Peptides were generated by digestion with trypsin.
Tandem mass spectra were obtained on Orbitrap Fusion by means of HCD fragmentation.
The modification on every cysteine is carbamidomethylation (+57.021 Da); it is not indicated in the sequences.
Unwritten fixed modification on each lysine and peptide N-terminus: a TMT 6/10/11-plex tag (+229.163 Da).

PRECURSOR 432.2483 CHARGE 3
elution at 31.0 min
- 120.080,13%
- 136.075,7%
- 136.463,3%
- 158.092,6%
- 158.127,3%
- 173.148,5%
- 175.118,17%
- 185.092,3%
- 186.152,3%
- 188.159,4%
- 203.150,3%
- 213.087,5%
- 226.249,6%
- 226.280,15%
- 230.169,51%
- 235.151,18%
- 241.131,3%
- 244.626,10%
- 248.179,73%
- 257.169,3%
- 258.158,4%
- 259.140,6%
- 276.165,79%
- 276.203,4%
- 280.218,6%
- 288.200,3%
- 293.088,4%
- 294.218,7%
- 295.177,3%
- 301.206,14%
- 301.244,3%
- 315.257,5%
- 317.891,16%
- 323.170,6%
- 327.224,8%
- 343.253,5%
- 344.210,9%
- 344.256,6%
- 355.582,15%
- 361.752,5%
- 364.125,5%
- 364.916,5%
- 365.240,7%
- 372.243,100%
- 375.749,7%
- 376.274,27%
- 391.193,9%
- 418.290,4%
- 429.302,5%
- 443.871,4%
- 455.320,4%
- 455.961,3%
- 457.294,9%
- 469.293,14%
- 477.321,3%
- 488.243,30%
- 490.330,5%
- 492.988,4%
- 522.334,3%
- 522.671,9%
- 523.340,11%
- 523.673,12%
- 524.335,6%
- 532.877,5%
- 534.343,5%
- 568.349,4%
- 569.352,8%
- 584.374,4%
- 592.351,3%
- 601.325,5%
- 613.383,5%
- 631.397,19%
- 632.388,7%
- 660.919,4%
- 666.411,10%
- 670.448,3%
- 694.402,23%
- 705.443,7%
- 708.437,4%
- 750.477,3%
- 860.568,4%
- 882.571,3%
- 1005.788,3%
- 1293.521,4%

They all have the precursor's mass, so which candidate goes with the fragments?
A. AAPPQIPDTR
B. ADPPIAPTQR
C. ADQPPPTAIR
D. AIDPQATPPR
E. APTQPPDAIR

Answer A: AAPPQIPDTR.

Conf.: firm
What each peak is:
* 158.09 = y1-NH3
* 175.12 = y1
* 230.17 = cleaved tag
* 244.63 = y4²⁺
* 258.16 = y2-H2O
* 259.14 = y2-NH3
* 276.17 = y2
* 301.21 = b1
* 323.17 = int PPQ
* 372.24 = b2
* 391.19 = y3
* 469.29 = b3
* 488.24 = y4
* 601.33 = y5
* 666.41 = a5
* 694.40 = b5